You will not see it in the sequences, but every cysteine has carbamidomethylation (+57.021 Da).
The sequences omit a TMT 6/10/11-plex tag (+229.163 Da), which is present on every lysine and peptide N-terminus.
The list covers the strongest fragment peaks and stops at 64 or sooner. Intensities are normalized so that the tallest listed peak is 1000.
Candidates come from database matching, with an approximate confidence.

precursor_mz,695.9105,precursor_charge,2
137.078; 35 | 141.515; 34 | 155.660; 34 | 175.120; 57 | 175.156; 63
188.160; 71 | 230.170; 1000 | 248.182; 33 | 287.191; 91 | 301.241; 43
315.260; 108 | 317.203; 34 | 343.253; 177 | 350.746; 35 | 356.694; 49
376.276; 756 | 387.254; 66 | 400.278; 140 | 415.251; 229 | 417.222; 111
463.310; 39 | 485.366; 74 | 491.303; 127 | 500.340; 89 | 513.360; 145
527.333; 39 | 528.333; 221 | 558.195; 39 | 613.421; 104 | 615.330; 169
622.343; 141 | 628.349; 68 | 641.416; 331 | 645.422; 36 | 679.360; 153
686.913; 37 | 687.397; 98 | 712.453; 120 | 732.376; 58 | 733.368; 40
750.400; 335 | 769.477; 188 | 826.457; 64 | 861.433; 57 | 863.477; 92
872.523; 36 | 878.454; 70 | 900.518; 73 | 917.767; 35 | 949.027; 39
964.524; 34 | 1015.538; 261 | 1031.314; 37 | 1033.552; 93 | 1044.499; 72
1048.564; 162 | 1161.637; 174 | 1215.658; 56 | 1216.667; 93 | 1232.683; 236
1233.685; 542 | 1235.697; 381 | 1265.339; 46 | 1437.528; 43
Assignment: LGLQQMDK, probability 0.55 or GQLIAGMDK, probability 0.30
More than one sequence is compatible with the scan.
Observed mass: 1389.806 Da
Marked peaks (top candidate):
376.276,y1
491.303,y2
622.343,y3
750.400,y4
878.454,y5
1048.564,y7
343.253,b1
400.278,b2
513.360,b3
641.416,b4
769.477,b5
900.518,b6
1015.538,b7
733.368,y4-NH3
861.433,y5-NH3
315.260,a1
485.366,a3
613.421,a4
872.523,a6
687.397,prec-NH3++
230.170,tag ion

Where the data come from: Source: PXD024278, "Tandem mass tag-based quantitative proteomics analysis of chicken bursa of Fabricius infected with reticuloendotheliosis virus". organism=Gallus gallus. Bursa ground in liquid nitrogen, TCA/acetone precipitation, SDS lysis, trypsin digestion, TMT labelling and pooling, high-pH reversed-phase fractionation into 6 fractions; nanoLC (EASY-nLC 1000) Q Exactive Plus DDA. Sample details: strain: specific-pathogen-free chicken; material: bursa of Fabricius; fraction: 5. The peptides come from proteins digested with trypsin. Instrument and fragmentation method: Q Exactive Plus, HCD.